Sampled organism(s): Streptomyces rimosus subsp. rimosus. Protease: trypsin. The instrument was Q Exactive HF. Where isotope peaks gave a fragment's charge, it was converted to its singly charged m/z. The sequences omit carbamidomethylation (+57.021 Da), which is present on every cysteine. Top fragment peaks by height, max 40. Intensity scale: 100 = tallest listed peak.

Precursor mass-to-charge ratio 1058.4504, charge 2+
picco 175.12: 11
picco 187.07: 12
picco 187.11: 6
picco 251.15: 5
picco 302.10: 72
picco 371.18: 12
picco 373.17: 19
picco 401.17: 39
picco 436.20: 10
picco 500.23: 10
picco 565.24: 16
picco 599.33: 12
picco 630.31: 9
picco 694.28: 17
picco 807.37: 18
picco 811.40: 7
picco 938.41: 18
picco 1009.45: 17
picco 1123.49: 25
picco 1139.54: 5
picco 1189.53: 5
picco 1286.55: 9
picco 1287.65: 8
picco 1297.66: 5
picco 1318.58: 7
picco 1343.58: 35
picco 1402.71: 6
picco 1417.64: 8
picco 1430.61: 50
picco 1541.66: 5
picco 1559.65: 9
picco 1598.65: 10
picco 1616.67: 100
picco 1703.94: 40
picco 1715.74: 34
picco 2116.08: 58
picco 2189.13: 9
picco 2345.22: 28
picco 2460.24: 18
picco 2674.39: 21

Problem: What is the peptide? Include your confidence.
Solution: DADVVGESGYNAMLEETCR
How sure: confident
Lower-ranked matches: n/a

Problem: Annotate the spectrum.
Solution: 175.12 [y1+], 187.07 [b2+], 302.10 [b3+], 373.17 [a4+], 401.17 [b4+], 436.20 [y3+], 565.24 [y4+], 694.28 [y5+], 807.37 [y6+], 938.41 [y7+], 1009.45 [y8+], 1123.49 [y9+], 1286.55 [y10+], 1343.58 [y11+], 1430.61 [y12+], 1559.65 [y13+], 1598.65 [y14-H2O+], 1616.67 [y14+], 1715.74 [y15+]

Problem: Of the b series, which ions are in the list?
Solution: b2, b3 and b4.

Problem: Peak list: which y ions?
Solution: y1, y3, y4, y5, y6, y7, y8, y9, y10, y11, y12, y13, y14 and y15.